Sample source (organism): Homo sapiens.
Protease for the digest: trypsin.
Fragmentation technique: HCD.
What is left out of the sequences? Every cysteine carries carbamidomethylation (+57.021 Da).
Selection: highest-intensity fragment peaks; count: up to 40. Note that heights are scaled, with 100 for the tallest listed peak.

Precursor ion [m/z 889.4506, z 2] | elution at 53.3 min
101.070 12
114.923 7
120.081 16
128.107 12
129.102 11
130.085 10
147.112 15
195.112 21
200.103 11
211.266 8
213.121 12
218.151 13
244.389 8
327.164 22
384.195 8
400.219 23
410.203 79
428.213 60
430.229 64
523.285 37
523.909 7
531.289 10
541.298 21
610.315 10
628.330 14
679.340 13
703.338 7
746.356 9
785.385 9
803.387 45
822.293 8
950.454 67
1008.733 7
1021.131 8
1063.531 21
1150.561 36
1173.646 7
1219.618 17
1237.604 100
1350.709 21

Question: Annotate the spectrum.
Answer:
| m/z | ion |
|---|---|
| 147.112 | y1 |
| 218.151 | y2 |
| 430.229 | y4 |
| 746.356 | y8 |
| 803.387 | y9 |
| 950.454 | y10 |
| 1063.531 | y11 |
| 1150.561 | y12 |
| 1237.604 | y13 |
| 1350.709 | y14 |
| 213.121 | b2 |
| 327.164 | b3 |
| 428.213 | b4 |
| 541.298 | b5 |
| 628.330 | b6 |
| 129.102 | y1-H2O |
| 130.085 | y1-NH3 |
| 785.385 | y9-H2O |
| 195.112 | b2-H2O |
| 410.203 | b4-H2O |
| 523.285 | b5-H2O |
| 610.315 | b6-H2O |
| 128.107 | a1 |
| 400.219 | a4 |
| 120.081 | imm F |

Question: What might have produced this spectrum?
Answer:
1. [Acetyl]-LGNTISSLFGGGTTPDAK (99%)